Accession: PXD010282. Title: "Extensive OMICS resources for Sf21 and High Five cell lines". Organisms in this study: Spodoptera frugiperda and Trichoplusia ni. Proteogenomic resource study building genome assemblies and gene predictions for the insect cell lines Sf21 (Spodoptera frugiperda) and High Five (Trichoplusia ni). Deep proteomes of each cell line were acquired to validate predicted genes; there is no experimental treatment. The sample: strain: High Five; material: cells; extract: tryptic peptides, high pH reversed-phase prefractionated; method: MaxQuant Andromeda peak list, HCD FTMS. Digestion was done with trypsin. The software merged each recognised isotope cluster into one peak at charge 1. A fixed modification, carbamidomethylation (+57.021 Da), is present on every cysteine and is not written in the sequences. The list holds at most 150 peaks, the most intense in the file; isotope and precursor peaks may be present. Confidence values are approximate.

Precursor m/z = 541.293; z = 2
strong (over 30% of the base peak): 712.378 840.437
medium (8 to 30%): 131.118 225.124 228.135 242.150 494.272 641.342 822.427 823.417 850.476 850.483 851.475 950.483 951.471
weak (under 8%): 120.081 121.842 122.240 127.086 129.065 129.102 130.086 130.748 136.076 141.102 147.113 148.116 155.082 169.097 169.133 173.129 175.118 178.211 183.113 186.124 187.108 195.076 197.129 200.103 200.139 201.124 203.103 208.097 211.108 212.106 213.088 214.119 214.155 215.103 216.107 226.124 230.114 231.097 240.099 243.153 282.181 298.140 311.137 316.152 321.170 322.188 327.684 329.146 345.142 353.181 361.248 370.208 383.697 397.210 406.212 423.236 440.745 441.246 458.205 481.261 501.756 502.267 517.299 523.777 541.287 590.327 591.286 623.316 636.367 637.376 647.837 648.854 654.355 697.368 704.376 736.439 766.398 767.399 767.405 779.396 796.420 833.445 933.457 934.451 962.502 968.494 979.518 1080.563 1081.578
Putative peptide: LQQAFATFR (99%)
Mods: none
Calculated mass: 1080.5716 Da
Share of listed intensity explained: 58%
Bond coverage: 8 of 8
Precursor neutral mass: 1080.571 Da
Peak labels: y1 +R 175.118 | y2 +F 322.188 | y3 +T 423.236 | y4 +A 494.272 | y5 +F 641.342 | y5++ 321.170 | y6 +A 712.378 | y7 +Q 840.437 | y8 +Q 968.494 | b2 +LQ 242.150 | b3 +Q 370.208 | b4 +A 441.246 | y3-NH3 406.212 | y7-H2O 822.427 | y7-NH3 823.417 | y8-H2O 950.483 | y8-NH3 951.471 | b2-NH3 225.124 | b3-NH3 353.181 | a2 214.155 | p 1081.578 | int QA 200.103 | imm F 120.081 | b2 iso1 243.153